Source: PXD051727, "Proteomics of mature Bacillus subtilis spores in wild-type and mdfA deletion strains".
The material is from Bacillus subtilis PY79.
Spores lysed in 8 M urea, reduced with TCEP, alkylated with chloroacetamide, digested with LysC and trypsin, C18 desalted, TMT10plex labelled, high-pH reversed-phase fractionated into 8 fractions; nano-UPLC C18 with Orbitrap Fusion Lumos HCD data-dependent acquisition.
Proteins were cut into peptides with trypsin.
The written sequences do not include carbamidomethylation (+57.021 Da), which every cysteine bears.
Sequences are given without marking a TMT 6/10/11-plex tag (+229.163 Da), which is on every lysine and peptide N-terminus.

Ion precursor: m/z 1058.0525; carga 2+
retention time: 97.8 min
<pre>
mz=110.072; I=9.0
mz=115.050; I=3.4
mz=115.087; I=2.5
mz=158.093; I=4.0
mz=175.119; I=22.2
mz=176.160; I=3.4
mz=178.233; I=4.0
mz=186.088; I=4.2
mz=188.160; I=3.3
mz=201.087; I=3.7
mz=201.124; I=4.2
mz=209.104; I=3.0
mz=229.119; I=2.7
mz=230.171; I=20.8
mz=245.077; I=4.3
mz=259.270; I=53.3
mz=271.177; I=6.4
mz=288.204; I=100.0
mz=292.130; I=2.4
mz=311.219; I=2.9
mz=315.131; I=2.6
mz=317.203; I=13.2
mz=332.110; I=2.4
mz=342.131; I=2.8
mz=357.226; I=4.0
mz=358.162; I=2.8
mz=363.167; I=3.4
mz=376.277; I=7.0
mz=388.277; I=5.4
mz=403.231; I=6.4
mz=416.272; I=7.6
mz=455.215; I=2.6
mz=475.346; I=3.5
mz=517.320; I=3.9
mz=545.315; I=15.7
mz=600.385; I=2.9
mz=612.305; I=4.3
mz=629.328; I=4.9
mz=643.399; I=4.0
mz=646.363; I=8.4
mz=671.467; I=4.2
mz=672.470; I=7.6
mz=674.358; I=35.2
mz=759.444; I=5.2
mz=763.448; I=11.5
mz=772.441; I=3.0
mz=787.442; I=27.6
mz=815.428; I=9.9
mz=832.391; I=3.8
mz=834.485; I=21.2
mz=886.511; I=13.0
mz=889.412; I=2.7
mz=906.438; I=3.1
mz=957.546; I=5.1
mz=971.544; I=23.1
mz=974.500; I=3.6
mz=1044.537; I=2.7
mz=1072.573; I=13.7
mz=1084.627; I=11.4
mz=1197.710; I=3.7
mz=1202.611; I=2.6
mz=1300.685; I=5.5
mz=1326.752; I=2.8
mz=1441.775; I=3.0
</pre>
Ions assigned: 175.12 y1 | 288.20 y2 | 403.23 y3 | 629.33 y5 | 815.43 y7 | 317.20 b1 | 416.27 b2 | 545.32 b3 | 674.36 b4 | 787.44 b5 | 886.51 b6 | 957.55 b7 | 1072.57 b8 | 1300.69 b10 | 158.09 y1-17 | 271.18 y2-17 | 612.31 y5-17 | 388.28 a2 | 517.32 a3 | 646.36 a4 | 759.44 a5 | 201.12 int. VE-28 | 229.12 int. VE | 245.08 int. EN(+0.98) | 342.13 int. PEN(+0.98) | 358.16 int. VEE | 455.22 int. PEN(+0.98)I | 230.17 intact tag
Leading candidate: SVEELVADLN(+0.98)SVPEN(+0.98)IR
Confidence: 98%
Mods: deamidation on N10 and deamidation on N15
Chemical formula: C88[13C]4H152N21[15N]O34
Share of listed intensity explained: 60%
Bond coverage: 13 of 16
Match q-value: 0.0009
Stretches of unproven order: L9-N10, S11-V12, P13-E14